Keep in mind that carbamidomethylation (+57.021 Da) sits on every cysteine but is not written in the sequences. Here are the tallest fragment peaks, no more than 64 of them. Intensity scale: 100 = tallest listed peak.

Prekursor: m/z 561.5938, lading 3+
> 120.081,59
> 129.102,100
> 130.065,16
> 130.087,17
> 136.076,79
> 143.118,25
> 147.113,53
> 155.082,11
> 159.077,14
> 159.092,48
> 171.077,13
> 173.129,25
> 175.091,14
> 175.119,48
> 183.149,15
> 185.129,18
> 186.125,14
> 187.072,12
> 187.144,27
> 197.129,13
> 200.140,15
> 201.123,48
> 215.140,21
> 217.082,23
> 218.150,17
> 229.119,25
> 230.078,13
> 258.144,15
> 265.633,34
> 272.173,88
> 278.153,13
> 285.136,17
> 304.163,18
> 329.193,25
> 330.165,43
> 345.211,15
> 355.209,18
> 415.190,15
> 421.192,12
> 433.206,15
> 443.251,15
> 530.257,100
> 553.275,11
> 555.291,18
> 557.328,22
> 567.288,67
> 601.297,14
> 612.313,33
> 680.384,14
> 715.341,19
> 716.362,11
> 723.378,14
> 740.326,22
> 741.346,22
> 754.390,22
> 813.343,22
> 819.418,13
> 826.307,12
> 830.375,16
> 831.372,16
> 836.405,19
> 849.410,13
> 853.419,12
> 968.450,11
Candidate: FKDYADIDNAPEER (99%)
Modifications: none
Calculated monoisotopic mass: 1681.7584 Da
Observed mass: 1681.760 Da
Residues the ladder does not order: F1-D6
What each peak is:
| m/z | ion |
|---|---|
| 120.08 | imm. F |
| 136.08 | imm. Y |
| 175.12 | y1 |
| 265.63 | y4²⁺ |
| 304.16 | y2 |
| 415.19 | y3-H2O |
| 433.21 | y3 |
| 530.26 | y4 |
| 601.30 | y5 |
| 715.34 | y6 |
| 740.33 | b6 |
| 813.34 | y7-NH3 |
| 830.38 | y7 |
| 831.37 | y7 iso1 |
| 853.42 | b7 |
| 968.45 | b8 |

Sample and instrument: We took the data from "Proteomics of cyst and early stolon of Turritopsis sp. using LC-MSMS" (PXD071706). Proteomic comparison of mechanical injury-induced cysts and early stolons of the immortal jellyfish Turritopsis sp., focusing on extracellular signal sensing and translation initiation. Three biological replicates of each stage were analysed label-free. Recorded for this sample: organism: Turritopsis sp; material: early stolon; treatment: mechanical injury. The protease used was trypsin. The instrument in this experiment was LTQ Orbitrap; ions were fragmented by HCD.